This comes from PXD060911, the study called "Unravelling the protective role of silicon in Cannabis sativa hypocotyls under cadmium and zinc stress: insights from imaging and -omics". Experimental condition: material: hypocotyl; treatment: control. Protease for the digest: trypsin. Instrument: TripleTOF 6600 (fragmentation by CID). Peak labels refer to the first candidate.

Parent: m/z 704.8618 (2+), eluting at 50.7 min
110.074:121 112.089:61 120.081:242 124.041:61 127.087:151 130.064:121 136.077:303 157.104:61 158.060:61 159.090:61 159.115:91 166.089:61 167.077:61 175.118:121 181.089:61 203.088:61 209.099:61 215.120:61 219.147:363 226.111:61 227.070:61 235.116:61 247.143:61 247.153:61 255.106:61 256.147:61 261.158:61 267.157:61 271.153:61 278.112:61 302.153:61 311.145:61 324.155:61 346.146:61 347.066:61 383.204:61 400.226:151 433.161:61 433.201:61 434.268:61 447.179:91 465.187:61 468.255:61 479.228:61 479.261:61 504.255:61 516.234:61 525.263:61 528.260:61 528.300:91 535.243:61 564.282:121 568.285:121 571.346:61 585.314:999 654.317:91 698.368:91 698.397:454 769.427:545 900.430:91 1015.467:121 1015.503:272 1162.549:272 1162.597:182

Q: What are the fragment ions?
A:
585.314,y7
769.427,y9
698.397,y8
219.147,a2
1015.503,y11
1162.549,y12
120.081,imm(F)
400.226,y4
175.118,y1
568.285,y7-NH3
528.300,y6
112.089,imm(R-NH3)
157.104,y1-H2O
203.088,MA internal
215.120,y2-NH3
247.143,b2
383.204,y4-NH3

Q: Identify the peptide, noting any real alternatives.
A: VFFDMAIGGAPAGR
ID confidence: 99%

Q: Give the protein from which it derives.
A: Peptidyl-prolyl cis-trans isomerase (G4B88_006676, A0A7J6EG53), residues 6 to 19.

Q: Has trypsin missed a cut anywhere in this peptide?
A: Zero.